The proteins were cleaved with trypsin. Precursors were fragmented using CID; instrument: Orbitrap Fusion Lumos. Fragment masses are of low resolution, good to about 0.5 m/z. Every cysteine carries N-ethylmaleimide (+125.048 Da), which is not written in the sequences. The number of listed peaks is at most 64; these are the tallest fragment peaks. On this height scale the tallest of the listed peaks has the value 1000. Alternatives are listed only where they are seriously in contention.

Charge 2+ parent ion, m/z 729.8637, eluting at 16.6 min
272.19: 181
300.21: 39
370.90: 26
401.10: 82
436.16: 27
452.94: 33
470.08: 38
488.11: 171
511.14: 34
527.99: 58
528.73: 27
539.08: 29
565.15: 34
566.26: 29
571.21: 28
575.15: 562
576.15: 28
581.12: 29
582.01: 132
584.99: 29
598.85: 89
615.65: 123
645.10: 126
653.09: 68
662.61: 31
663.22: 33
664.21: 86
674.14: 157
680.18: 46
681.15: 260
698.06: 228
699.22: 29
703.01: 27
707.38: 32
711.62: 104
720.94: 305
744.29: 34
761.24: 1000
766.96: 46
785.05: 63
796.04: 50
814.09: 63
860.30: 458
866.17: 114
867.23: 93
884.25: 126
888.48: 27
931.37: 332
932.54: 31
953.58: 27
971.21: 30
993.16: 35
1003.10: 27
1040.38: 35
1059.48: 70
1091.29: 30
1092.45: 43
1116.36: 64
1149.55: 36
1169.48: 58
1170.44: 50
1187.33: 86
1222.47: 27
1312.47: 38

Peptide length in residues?
Its length is 14 residues.

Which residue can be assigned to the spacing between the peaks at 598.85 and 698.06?
The distance between the peaks is 99.21, which fits the residue mass of valine (V), 99.07.

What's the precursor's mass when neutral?
The neutral mass is 1457.713 Da, from (m/z − 1.00728) × 2.

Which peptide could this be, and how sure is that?
1. LDNGQAVSVSSEPR	0.99

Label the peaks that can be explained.
y2 at 272.19, y3 at 401.10, y4-H2O at 470.08, y4 at 488.11, b5-NH3 at 511.14, b5 at 527.99, a6 at 571.21, y5 at 575.15, y5+i at 576.15, b6-H2O at 581.12, b6-NH3 at 582.01, b6 at 598.85, y12^2 at 615.65, y13-H2O^2 at 664.21, y6 at 674.14, b7-H2O at 680.18, b7-NH3 at 681.15, b7 at 698.06, b7+i at 699.22, p-H2O^2 at 720.94, y7-NH3 at 744.29, y7 at 761.24, b8 at 785.05, y8 at 860.30, b9-H2O at 866.17, b9 at 884.25, y9 at 931.37, y9+i at 932.54, b10 at 971.21, b11-H2O at 1040.38, y10 at 1059.48, y11 at 1116.36, b12-H2O at 1169.48, b12 at 1187.33